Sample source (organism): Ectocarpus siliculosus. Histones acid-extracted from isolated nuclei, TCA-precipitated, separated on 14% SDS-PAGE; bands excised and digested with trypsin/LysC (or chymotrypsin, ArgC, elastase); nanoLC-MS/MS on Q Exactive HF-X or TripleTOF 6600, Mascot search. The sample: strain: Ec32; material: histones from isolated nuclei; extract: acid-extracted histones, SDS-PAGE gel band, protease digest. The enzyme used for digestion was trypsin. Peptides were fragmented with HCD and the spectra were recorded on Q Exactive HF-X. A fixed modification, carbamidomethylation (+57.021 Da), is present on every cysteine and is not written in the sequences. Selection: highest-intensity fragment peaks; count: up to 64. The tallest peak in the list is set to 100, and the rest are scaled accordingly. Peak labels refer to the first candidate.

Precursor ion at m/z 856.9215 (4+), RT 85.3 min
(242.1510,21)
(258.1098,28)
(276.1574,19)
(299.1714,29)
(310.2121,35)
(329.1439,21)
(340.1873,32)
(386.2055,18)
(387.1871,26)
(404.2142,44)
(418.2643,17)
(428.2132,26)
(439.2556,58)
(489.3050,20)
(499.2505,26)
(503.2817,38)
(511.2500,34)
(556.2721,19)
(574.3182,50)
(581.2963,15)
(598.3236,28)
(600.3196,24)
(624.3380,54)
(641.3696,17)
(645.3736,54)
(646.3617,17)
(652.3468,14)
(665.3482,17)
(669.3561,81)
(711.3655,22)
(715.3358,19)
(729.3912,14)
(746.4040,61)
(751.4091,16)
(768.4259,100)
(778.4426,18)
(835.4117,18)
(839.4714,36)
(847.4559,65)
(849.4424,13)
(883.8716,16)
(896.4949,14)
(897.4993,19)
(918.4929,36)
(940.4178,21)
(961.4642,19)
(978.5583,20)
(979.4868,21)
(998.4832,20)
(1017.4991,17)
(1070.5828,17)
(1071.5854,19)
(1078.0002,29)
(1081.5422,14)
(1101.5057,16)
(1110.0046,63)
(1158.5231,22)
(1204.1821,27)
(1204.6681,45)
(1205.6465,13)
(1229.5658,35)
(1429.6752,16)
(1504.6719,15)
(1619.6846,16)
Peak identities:
768.4259,b8
669.3561,b7
847.4559,y8
1110.0046,y20(2+)
746.4040,y7
439.2556,int PIVE
574.3182,y5
404.2142,y3
503.2817,y4
918.4929,y9
310.2121,int LVP
340.1873,int PEI
299.1714,b3
1078.0002,y20-CH4SO(2+)
258.1098,int QE
387.1871,y3-NH3
428.2132,b4
499.2505,b5
242.1510,int AGL
940.4178,y17(2+)
329.1439,int QEA
978.5583,b10
556.2721,b6
715.3358,int PEILM[Oxidation]D
276.1574,y2
386.2055,y3-H2O
665.3482,int PIVEPE
1619.6846,y15
883.8716,y16(2+)
751.4091,b8-NH3
1504.6719,y14
Peptide: AVQEAGLVPIVEPEILM[Oxidation]DGDHNM[Dioxidation]ATTAAVQEK, 85%
Formula: C145H238N38O53S2
Calculated mass: 3423.6538 Da
Precursor mass error: +0.9 ppm
Share of listed intensity explained: 59%
Cleavages seen: 19 of 31
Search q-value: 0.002
Measured neutral mass: 3423.657 Da